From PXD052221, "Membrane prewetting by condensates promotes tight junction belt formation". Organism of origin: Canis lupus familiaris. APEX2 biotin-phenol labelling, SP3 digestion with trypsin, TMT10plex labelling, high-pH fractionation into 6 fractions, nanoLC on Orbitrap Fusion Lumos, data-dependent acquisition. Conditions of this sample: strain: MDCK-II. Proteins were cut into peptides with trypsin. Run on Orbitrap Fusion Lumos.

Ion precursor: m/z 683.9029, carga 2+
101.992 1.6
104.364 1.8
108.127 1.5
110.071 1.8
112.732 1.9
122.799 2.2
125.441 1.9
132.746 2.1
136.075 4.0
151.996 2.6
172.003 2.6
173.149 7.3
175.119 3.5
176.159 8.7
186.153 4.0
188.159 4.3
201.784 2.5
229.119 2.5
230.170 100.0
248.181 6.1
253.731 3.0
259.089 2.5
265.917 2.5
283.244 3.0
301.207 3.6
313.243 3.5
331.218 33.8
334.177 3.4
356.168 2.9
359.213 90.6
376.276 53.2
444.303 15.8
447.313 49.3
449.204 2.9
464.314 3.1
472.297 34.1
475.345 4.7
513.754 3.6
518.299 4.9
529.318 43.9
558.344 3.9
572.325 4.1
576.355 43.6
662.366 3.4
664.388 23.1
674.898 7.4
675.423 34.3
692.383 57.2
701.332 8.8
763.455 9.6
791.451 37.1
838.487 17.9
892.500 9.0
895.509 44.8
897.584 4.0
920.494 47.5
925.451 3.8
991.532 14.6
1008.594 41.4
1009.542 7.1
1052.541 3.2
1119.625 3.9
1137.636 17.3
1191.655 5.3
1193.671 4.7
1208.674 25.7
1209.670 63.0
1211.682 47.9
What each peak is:
m/z 230.170: intact tag
m/z 359.213: b1
m/z 692.383: b4
m/z 376.276: y1
m/z 447.313: y2
m/z 920.494: b6
m/z 895.509: y6
m/z 529.318: b3
m/z 576.355: y3
m/z 1008.594: y7
m/z 791.451: b5
m/z 675.423: y4
m/z 472.297: b2
m/z 331.218: a1
m/z 664.388: a4
m/z 838.487: y5
m/z 444.303: a2
m/z 991.532: b7
m/z 763.455: a5
m/z 892.500: a6
m/z 674.898: prec-H2O++
m/z 136.075: immonium Y
m/z 558.344: y3-H2O
m/z 334.177: int LGY
m/z 449.204: int GYVE
m/z 229.119: int VE
Top hit: [TMT6plex]-ELGYVEAK[TMT6plex]
How sure: 99%
PTMs: a TMT 6/10/11-plex tag on the N-terminus and a TMT 6/10/11-plex tag on K8
Theoretical neutral mass: 1365.7910 Da
Error: +0.2 ppm
Bond coverage: 7 of 7
Measured neutral mass: 1365.791 Da
Stretches of unproven order: none